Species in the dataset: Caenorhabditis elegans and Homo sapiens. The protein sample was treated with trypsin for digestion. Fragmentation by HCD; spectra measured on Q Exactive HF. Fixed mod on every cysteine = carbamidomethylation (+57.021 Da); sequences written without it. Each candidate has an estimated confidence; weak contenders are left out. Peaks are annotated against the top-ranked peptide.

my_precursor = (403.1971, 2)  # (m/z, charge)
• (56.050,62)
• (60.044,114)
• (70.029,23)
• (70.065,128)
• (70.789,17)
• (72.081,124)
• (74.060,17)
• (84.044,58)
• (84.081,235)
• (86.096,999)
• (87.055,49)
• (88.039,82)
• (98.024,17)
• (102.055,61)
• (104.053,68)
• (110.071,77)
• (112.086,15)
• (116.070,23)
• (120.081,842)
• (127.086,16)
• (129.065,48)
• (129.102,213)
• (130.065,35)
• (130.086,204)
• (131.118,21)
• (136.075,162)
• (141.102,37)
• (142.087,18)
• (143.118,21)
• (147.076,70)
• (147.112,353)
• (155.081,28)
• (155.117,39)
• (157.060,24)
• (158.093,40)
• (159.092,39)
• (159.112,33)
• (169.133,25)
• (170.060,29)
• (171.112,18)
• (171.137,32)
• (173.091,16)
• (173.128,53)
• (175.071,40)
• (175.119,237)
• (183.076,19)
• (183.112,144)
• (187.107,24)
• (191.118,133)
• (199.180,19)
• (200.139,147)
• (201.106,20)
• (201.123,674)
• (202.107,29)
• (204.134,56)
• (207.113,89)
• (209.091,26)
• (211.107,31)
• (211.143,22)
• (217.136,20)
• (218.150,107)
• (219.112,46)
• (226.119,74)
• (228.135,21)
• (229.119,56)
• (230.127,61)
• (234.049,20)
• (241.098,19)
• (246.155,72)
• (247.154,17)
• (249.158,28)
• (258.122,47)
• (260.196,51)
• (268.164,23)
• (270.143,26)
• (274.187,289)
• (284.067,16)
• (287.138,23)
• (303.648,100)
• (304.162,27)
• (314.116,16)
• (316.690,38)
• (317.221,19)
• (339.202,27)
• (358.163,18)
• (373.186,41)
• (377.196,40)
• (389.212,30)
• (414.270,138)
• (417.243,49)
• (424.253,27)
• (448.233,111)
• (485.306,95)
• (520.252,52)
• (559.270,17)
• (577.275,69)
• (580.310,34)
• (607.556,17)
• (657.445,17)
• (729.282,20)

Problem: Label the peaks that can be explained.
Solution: 175.119 -> y1+ +R; 246.155 -> y2+ +A; 377.196 -> y3+ +M; 448.233 -> y4+ +A; 577.275 -> y5+ +E; 229.119 -> b2+ +DL; 358.163 -> b3+ +E; 158.093 -> y1-NH3+; 559.270 -> y5-H2O+; 211.107 -> b2-H2O+; 88.039 -> a1+; 201.123 -> a2+; 84.044 -> imm E-H2O; 86.096 -> imm L/I; 102.055 -> imm E; 104.053 -> imm M; 112.086 -> imm R-NH3

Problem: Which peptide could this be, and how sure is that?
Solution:
  DLEAMAR	95%

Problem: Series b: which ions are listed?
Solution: b2 and b3.

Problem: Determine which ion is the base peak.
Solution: That's imm L/I at m/z 86.096, in other words the immonium ion of leucine or isoleucine.

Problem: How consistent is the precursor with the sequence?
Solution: The computed m/z is 403.1973; the error is therefore -0.4 ppm.